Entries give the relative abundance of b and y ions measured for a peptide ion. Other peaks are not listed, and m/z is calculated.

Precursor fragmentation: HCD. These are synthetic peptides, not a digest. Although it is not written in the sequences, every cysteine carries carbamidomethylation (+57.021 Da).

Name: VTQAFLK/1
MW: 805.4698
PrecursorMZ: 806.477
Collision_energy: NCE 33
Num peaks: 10
147.113 310 y1
201.123 70 b2
260.197 240 y2
329.182 440 b3
400.219 999 b4
407.265 509 y3
478.302 410 y4
547.287 380 b5
606.361 200 y5
707.409 200 y6

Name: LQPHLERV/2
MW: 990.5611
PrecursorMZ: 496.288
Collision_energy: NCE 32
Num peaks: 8
242.150 170 b2
274.187 30 y2
327.190 260 y5++
375.716 579 y6++
403.230 40 y3
516.314 210 y4
653.373 120 y5
750.426 999 y6

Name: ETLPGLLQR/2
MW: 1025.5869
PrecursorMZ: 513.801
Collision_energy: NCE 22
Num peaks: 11
175.119 20 y1
231.098 80 b2
303.178 40 y2
342.214 999 y6++
344.182 70 b3
398.756 190 y7++
416.262 110 y3
529.346 20 y4
586.367 80 y5
683.420 859 y6
796.504 60 y7

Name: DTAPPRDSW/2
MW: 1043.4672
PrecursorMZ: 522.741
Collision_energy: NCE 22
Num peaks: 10
205.097 40 y1
217.082 140 b2
288.119 70 b3
379.185 999 y6++
385.172 20 b4
414.704 330 y7++
660.310 140 y5
757.363 779 y6
828.400 190 y7
840.385 40 b8

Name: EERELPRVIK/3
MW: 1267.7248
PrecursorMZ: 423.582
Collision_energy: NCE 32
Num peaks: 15
147.113 190 y1
260.197 30 y2
272.622 10 b4++
306.713 50 y5++
359.265 10 y3
363.255 40 y6++
415.194 60 b3
455.741 999 b7++
505.275 420 b8++
515.366 20 y4
544.236 180 b4
561.817 350 b9++
612.419 180 y5
657.320 80 b5
725.503 10 y6

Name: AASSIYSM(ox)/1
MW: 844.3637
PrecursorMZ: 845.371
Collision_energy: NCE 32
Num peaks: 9
143.081 200 b2
166.053 719 y1
230.114 130 b3
253.085 999 y2
317.146 300 b4
416.149 919 y3
430.230 230 b5
529.233 90 y4
593.293 60 b6

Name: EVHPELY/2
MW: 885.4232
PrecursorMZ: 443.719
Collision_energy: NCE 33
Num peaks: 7
182.081 999 y1
295.165 50 y2
366.177 869 b3
463.230 70 b4
521.261 20 y4
592.273 509 b5
705.357 140 b6

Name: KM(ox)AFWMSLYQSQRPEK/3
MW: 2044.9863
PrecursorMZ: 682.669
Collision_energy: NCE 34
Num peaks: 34
147.113 130 y1
265.158 10 y4++
276.138 40 b2
340.665 20 b5++
347.175 30 b3
372.704 30 y6++
373.208 230 y3
406.185 60 b6++
436.733 50 y7++
449.701 60 b7++
494.243 100 b4
518.265 180 y8++
529.309 120 y4
574.807 30 y9++
618.323 100 y10++
657.368 170 y5
680.323 200 b5
683.843 70 y11++
744.400 999 y6
776.882 40 y12++
811.363 120 b6
837.400 40 b13++
850.417 40 y13++
872.458 809 y7
885.935 70 y14++
898.395 210 b7
959.453 50 y15++
1011.479 160 b8
1035.522 719 y8
1148.606 170 y9
1174.542 40 b9
1235.638 280 y10
1366.678 90 y11
1552.758 20 y12